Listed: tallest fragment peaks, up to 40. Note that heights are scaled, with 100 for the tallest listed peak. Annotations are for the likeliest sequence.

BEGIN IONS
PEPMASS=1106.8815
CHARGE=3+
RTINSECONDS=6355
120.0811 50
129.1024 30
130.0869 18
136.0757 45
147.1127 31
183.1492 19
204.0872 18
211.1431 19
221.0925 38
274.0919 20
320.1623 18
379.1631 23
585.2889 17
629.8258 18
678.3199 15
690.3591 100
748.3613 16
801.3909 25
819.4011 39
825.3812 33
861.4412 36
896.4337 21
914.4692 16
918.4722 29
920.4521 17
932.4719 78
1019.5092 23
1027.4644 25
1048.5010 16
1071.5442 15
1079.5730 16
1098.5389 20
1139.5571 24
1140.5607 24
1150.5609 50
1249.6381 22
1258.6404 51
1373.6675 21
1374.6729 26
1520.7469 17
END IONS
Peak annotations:
| m/z | ion |
|---|---|
| 120.0811 | immonium F |
| 129.1024 | y1-H2O |
| 130.0869 | y1-NH3 |
| 136.0757 | immonium Y |
| 147.1127 | y1 |
| 221.0925 | b2 |
| 320.1623 | b3 |
| 379.1631 | y3 |
| 629.8258 | y11++ |
| 678.3199 | y6 |
| 920.4521 | y8 |
| 1048.5010 | y9 |
| 1258.6404 | y11 |
| 1373.6675 | y12 |
| 1374.6729 | y12 M+1 |
| 1520.7469 | y13 |
Sequence: GYVPLYVNATAGTTVYGAFDPIQEIADICEK
Probability correct: 0.90
Next best: none close
Mods: none
Bond coverage: 10 of 30
Source protein: Glutamate decarboxylase 1 (Gad1, P48318)
Residues: 334-364
Residues whose order the peaks leave open: G1-Y2, P4-A18, P21-I22, E24-I25, A26-I28, C29-E30

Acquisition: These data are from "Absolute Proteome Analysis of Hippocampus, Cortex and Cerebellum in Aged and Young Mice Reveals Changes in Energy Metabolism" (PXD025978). organism=Mus musculus. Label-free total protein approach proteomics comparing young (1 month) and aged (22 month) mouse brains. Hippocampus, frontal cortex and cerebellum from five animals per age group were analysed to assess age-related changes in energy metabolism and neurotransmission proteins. The sample: strain: C57BL/10J; extract: SDS lysate, MED FASP LysC and trypsin digest. Protease for the digest: trypsin. The fragmentation method was HCD, and the measurements were made on Q Exactive HF.